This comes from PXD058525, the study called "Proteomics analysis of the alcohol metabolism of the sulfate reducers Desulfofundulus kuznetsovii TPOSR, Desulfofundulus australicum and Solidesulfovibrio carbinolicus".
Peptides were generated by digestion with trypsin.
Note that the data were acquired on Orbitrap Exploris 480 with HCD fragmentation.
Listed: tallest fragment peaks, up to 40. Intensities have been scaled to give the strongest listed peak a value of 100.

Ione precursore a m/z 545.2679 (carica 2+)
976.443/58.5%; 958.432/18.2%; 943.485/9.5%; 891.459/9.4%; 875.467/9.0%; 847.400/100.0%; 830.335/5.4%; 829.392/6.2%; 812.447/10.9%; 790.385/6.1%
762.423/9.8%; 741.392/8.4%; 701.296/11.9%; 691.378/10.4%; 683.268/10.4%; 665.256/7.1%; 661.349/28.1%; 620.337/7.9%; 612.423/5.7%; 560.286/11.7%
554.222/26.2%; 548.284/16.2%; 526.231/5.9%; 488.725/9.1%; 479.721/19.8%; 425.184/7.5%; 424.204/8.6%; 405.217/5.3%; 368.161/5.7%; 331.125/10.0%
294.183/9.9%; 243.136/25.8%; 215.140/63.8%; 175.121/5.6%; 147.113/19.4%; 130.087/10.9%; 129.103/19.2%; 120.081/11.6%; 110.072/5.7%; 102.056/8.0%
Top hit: IEGETHEFK
Reliability: very high, 99%
Modified residues: none
Elemental formula: C48H72N12O17
Precursor error: +6.8 ppm
Cleavages seen: 6 of 8
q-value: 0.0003
Measured neutral mass: 1088.521 Da
Order taken from the database: E4-T5, H6-E7
Peaks accounted for: {"102.056": "E immonium", "110.072": "H immonium", "120.081": "F immonium", "129.103": "y_1-H2O", "130.087": "y_1-NH3", "147.113": "y_1", "215.140": "a_2", "243.136": "b_2", "294.183": "y_2", "368.161": "int(ETH)", "405.217": "y_3-H2O", "424.204": "y_7^2", "425.184": "int(GETH)", "479.721": "y_8-H2O^2", "488.725": "y_8^2", "560.286": "y_4", "790.385": "y_6", "829.392": "y_7-H2O", "847.400": "y_7", "958.432": "y_8-H2O", "976.443": "y_8"}